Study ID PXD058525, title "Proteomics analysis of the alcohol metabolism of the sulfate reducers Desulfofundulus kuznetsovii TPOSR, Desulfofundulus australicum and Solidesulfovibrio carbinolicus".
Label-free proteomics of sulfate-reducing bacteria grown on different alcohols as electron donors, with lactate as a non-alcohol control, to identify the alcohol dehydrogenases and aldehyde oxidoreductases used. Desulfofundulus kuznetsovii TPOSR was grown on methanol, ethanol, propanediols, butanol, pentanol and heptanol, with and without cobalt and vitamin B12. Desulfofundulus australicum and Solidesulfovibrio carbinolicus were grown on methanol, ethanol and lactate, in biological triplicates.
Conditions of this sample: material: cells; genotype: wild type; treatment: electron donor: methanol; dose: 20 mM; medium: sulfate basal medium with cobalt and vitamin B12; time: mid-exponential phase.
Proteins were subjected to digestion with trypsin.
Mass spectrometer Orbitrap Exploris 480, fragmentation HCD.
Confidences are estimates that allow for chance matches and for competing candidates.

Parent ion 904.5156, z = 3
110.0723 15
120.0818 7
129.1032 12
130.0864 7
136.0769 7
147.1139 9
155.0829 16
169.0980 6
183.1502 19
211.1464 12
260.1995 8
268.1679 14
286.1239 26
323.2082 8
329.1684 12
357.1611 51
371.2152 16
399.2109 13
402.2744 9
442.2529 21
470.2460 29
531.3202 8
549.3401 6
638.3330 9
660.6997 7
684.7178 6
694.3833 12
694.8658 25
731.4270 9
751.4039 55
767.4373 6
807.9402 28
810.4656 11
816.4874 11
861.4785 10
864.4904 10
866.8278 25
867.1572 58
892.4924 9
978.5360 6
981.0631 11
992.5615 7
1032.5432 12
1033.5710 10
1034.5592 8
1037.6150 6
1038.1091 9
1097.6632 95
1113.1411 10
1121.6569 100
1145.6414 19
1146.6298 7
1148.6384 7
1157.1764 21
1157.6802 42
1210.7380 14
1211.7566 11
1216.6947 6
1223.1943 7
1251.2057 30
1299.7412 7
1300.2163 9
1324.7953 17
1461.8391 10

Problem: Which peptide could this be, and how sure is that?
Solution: LPGMAPALLLDSAHNLPALTALEAALK
Reliability: 99%

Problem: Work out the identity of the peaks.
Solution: [(110.0723, "Imm-H"), (129.1032, "y1-18"), (130.0864, "y1-17"), (147.1139, "y1"), (155.0829, "internal PG"), (169.0980, "internal AP"), (183.1502, "a2"), (211.1464, "b2"), (260.1995, "y2"), (268.1679, "b3"), (286.1239, "internal PGM"), (357.1611, "internal PGMA"), (371.2152, "a4"), (399.2109, "b4"), (402.2744, "y4"), (442.2529, "a5"), (470.2460, "b5"), (531.3202, "y5"), (549.3401, "y11(2+)"), (638.3330, "b7"), (694.3833, "b14(2+)"), (731.4270, "y14(2+)"), (751.4039, "b8"), (807.9402, "b16(2+)"), (810.4656, "y16(2+)"), (816.4874, "y8"), (864.4904, "b9"), (866.8278, "y26(3+)"), (867.1572, "y26(3+) 13C"), (981.0631, "y19(2+)"), (1034.5592, "b21(2+)"), (1037.6150, "y20(2+)"), (1038.1091, "y20(2+) 13C"), (1097.6632, "y11"), (1113.1411, "y22-17(2+)"), (1121.6569, "y22(2+)"), (1146.6298, "b23-18(2+)"), (1148.6384, "y23-17(2+)"), (1157.1764, "y23(2+)"), (1157.6802, "y23(2+) 13C"), (1210.7380, "y12"), (1251.2057, "y25(2+)"), (1299.7412, "y26(2+)"), (1324.7953, "y13"), (1461.8391, "y14")]